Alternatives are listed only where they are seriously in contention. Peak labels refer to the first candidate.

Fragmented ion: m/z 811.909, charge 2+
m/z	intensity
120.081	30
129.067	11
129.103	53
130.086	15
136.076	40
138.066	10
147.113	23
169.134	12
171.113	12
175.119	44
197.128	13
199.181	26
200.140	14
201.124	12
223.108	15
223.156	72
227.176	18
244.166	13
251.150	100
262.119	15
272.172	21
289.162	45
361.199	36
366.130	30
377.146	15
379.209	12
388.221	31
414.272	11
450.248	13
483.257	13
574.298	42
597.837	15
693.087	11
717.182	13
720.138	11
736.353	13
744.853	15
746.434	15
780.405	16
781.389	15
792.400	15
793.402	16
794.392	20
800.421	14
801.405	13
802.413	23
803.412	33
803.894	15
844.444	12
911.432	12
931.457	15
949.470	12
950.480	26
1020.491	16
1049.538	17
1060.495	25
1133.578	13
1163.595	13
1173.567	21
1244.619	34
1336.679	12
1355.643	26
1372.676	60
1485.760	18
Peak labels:
175.119  y1
289.162  y2
574.298  y5
802.413  y7
931.457  y8
1060.495  y9
1173.567  y10
1244.619  y11
1372.676  y12
1485.760  y13
251.150  b2
379.209  b3
450.248  b4
1049.538  b9
1355.643  y12-17
361.199  b3-18
223.156  a2
803.412  p-17^2
171.113  int(LG)
Proposed peptide: HLQALEELDLGDNR 99%
Mods: none; Chemical formula: C68H111N21O25; Calculated mass: 1621.8060 Da; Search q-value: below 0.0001; Order not shown by the fragments: L8-D9, L10-D12

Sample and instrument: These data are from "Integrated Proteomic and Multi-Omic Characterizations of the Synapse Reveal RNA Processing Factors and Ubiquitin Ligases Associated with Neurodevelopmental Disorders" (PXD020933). The study's record names Homo sapiens and Mus musculus. The sample: strain: hiPSC-derived induced neurons; material: induced neurons; time: 3 weeks; extract: postsynaptic density fraction. Enzyme used for proteolysis: trypsin. Acquired on Q Exactive with HCD.